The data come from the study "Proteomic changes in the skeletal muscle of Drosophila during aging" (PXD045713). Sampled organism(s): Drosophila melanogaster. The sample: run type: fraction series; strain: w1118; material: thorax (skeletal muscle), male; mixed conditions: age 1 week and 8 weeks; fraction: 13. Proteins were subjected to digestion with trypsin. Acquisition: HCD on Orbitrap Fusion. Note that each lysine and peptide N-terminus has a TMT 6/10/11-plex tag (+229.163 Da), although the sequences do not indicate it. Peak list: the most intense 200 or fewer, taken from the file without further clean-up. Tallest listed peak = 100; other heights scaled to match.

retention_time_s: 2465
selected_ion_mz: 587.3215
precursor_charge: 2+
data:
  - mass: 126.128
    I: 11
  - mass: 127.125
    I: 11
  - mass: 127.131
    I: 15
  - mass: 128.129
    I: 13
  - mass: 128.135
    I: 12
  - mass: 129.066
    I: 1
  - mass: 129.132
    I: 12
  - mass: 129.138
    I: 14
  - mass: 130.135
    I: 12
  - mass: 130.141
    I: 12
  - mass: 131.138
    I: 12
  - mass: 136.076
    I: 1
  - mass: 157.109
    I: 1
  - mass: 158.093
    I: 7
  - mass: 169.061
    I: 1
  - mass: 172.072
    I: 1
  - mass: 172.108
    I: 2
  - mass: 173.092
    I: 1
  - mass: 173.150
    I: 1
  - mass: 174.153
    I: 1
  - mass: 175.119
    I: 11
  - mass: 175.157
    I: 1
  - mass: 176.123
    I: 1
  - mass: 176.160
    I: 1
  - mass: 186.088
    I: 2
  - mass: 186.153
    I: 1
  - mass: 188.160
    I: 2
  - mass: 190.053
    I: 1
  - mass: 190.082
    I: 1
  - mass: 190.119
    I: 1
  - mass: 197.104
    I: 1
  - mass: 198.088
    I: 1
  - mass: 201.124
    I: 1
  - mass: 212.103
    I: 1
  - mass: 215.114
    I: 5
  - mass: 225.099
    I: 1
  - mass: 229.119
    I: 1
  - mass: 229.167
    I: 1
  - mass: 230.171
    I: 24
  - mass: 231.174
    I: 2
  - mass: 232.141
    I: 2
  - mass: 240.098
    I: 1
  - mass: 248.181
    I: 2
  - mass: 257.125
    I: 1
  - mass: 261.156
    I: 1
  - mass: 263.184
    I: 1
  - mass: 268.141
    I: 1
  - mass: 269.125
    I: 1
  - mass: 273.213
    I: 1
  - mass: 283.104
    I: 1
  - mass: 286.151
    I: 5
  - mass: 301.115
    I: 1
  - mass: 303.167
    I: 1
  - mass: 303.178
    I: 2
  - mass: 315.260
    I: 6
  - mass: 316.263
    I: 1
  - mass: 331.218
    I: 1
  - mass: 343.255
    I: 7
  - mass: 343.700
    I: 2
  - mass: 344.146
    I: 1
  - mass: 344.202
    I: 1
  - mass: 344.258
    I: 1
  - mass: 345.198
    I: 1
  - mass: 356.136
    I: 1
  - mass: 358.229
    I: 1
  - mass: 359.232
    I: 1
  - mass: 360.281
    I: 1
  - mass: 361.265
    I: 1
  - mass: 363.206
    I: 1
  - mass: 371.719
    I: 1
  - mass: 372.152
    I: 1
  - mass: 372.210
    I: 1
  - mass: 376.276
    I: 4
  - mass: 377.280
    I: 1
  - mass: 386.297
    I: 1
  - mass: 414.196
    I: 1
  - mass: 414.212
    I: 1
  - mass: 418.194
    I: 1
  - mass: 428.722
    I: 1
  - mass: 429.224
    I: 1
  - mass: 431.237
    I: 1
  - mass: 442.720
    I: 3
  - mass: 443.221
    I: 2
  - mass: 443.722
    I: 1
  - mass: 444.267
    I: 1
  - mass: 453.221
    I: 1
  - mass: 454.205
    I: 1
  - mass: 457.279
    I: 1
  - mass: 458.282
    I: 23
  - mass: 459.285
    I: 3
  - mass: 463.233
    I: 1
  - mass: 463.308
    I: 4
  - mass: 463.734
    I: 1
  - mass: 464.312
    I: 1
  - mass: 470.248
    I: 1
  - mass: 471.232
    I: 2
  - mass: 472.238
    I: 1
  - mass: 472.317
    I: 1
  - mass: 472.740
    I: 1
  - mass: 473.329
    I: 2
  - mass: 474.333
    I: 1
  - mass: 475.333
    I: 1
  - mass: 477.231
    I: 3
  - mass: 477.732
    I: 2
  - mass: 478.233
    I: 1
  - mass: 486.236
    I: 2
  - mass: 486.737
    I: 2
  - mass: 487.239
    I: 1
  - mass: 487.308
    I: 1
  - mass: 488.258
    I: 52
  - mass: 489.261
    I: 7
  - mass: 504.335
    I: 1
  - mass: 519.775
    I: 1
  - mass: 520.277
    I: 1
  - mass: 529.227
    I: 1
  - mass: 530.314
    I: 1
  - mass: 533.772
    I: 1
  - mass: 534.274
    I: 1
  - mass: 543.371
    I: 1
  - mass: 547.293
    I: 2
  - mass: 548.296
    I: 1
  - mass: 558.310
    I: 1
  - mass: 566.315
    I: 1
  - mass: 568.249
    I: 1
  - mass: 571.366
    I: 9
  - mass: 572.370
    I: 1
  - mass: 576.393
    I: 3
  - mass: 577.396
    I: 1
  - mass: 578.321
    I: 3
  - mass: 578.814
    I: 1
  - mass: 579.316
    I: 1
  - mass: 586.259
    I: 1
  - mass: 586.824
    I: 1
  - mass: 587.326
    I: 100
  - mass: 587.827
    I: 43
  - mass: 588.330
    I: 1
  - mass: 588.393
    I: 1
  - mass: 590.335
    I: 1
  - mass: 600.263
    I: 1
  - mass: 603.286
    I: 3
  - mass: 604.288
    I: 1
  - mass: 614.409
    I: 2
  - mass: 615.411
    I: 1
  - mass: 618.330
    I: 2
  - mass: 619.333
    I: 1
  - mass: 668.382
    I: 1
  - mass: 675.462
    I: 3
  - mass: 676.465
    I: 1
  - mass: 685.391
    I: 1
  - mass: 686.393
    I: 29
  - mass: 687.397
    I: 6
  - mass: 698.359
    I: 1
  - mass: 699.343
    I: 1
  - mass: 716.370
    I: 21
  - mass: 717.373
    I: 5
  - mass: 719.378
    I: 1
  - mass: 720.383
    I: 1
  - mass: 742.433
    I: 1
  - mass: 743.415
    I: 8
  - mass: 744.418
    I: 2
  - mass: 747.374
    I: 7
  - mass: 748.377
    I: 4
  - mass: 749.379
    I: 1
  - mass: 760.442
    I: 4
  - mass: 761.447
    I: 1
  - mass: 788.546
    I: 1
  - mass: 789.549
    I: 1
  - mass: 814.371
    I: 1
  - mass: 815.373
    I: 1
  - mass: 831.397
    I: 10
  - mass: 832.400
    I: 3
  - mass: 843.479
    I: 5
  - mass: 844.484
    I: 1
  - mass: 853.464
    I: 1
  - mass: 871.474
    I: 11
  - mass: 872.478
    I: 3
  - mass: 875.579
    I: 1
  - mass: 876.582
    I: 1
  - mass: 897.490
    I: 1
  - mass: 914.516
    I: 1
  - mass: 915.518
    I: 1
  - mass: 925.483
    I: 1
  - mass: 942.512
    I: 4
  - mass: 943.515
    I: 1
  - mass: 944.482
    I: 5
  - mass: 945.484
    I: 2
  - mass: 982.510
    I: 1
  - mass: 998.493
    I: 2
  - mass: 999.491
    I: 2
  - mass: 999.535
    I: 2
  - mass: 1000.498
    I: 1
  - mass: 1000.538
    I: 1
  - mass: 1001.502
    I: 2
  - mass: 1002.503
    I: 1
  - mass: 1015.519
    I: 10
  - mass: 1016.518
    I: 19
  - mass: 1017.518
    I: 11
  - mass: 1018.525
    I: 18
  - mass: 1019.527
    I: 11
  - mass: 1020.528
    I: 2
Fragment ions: 175.119 y1 +R, 232.141 y2 +G, 303.178 y3 +A, 431.237 y4 +Q, 488.258 y5 +G, 603.286 y6 +D, 716.370 y7 +L, 831.397 y8 +D, 343.255 b1 +L, 458.282 b2 +D, 571.366 b3 +L, 686.393 b4 +D, 743.415 b5 +G, 871.474 b6 +Q, 942.512 b7 +A, 999.535 b8 +G, 157.109 y1-H2O, 158.093 y1-NH3, 215.114 y2-NH3, 286.151 y3-NH3, 414.212 y4-NH3, 471.232 y5-NH3, 698.359 y7-H2O, 699.343 y7-NH3, 814.371 y8-NH3, 668.382 b4-H2O, 853.464 b6-H2O, 925.483 b7-NH3, 982.510 b8-NH3, 315.260 a1, 543.371 a3, 843.479 a6, 914.516 a7, 578.321 parent-H2O^2+, 578.814 parent-NH3^2+, 587.326 parent^2+, 129.066 AG internal, 186.088 GQ internal, 201.124 DL-CO internal, 229.119 DL internal, 257.125 GQA internal, 301.115 DGQ internal, 344.146 DLD internal, 372.152 DGQA internal, 414.196 LDGQ internal, 230.171 cleaved tag, 126.128 reporter, 127.125 reporter, 127.131 reporter, 128.129 reporter, 128.135 reporter, 129.132 reporter, 129.138 reporter, 130.135 reporter, 130.141 reporter, 131.138 reporter, 176.123 y1 isotope, 231.174 cleaved tag isotope, 316.263 a1 isotope, 459.285 b2 isotope, 472.238 y5-NH3 isotope, 489.261 y5 isotope, 572.370 b3 isotope, 579.316 parent-NH3^2+ isotope, 587.827 parent^2+ isotope, 588.330 parent^2+ 2nd isotope, 604.288 y6 isotope, 687.397 b4 isotope, 717.373 y7 isotope, 744.418 b5 isotope, 815.373 y8-NH3 isotope, 832.400 y8 isotope, 844.484 a6 isotope, 872.478 b6 isotope, 915.518 a7 isotope, 943.515 b7 isotope, 1000.538 b8 isotope
Shortlist: {"LDLDGQAGR": "90%"}
Modifications: only the fixed ones | Calculated mass: 1172.6352 Da | Error: -5.8 ppm | Bonds covered: 8 of 8 | Measured neutral mass: 1172.628 Da